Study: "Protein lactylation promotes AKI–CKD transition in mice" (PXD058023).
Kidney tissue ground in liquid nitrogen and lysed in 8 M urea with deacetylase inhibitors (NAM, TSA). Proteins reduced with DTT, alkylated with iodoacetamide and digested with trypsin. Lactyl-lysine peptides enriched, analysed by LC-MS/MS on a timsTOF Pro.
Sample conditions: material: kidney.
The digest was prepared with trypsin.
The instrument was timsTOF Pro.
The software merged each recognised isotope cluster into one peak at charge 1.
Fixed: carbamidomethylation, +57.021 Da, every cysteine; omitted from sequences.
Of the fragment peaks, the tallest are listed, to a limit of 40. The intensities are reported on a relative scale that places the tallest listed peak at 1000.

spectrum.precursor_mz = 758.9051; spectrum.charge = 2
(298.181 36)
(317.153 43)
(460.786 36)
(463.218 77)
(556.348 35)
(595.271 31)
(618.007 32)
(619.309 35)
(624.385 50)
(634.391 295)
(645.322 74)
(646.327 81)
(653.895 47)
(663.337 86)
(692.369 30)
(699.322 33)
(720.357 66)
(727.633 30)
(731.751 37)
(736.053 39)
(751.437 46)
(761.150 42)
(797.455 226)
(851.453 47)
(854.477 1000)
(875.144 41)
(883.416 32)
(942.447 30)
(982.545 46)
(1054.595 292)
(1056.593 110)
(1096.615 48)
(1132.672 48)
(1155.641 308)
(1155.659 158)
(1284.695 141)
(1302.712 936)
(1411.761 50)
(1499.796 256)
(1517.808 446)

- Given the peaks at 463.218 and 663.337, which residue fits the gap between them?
  The difference is 200.119, which corresponds to lysine (K) with lactylation, residue mass 200.116.

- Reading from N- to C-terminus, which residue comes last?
  Lysine (K)

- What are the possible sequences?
  DVFTK(+72.02)GYGFGLIK
Confidence: 90%
Runners-up: n/a

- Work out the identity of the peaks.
  634.391: y6+, 797.455: y7+, 854.477: y8+, 1054.595: y9+, 1155.641: y10+, 1302.712: y11+, 463.218: b4+, 663.337: b5+, 720.357: b6+, 883.416: b7+, 1284.695: y11-H2O+, 645.322: b5-H2O+

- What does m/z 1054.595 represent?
  The peak at m/z 1054.595 is y9+: the last 9 residues (KGYGFGLIK), charge 1+.

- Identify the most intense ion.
  Assignment for m/z 854.477: y8+, i.e. the last 8 residues (GYGFGLIK), charge 1+.

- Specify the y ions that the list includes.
  y6, y7, y8, y9, y10 and y11.

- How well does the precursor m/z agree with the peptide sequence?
  Theoretical m/z 758.9059; mass error -1.1 ppm.